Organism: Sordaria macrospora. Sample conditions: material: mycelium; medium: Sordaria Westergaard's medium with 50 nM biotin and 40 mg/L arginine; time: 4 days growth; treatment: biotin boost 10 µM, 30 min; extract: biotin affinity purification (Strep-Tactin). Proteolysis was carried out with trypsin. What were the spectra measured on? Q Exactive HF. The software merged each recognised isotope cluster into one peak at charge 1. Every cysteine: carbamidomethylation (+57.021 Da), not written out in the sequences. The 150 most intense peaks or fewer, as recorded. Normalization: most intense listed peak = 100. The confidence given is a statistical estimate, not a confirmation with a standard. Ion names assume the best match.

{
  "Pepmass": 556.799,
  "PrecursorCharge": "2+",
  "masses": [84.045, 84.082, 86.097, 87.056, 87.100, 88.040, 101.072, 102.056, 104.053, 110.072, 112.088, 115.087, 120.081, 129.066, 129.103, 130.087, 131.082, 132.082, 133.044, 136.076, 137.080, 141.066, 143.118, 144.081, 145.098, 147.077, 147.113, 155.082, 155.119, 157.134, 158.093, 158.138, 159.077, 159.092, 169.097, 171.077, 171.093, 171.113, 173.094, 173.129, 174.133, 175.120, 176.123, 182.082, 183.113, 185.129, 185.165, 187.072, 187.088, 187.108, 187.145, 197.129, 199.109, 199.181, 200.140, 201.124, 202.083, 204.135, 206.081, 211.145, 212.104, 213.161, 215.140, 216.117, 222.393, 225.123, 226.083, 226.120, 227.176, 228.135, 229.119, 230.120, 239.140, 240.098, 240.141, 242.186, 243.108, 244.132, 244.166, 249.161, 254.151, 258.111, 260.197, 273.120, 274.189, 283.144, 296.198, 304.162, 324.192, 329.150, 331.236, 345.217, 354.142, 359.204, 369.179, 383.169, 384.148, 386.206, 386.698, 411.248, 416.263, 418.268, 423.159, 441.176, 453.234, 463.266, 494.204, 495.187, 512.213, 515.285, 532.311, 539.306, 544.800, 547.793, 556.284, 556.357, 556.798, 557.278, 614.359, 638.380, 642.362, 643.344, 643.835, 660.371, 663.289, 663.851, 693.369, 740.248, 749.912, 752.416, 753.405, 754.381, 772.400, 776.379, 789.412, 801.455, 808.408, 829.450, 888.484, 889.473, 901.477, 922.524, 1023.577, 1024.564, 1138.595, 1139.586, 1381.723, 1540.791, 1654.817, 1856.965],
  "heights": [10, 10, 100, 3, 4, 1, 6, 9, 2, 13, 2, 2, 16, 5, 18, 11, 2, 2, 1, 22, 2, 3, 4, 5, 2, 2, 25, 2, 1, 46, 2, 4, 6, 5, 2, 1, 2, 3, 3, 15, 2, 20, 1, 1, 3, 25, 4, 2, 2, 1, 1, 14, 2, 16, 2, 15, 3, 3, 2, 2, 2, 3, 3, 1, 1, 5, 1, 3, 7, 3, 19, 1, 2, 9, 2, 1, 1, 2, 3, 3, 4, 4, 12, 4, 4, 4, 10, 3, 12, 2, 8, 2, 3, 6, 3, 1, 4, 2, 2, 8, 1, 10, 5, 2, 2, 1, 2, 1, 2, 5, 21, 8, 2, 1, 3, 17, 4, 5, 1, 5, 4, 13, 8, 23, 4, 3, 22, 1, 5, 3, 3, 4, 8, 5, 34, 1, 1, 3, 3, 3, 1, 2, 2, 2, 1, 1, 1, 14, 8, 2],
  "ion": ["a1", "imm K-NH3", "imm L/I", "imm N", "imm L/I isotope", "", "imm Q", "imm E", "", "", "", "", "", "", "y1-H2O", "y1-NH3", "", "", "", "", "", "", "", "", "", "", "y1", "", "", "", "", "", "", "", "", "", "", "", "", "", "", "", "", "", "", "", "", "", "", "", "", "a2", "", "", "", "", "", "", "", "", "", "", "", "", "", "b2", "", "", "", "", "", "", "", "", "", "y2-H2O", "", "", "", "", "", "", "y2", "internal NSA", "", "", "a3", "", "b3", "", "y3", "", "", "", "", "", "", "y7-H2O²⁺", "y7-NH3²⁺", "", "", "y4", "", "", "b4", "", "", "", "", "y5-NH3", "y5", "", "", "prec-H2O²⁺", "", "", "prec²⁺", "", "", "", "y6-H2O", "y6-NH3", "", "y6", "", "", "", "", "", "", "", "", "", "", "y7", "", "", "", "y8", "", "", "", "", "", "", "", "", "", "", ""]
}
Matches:
1) [-17.0265]-QLVEQNSALK (prob. 0.99)
Elemental formula: C48H81N13O17
Matched intensity: 40%
Bond coverage: 8 of 9
Neutral mass: 1111.583 Da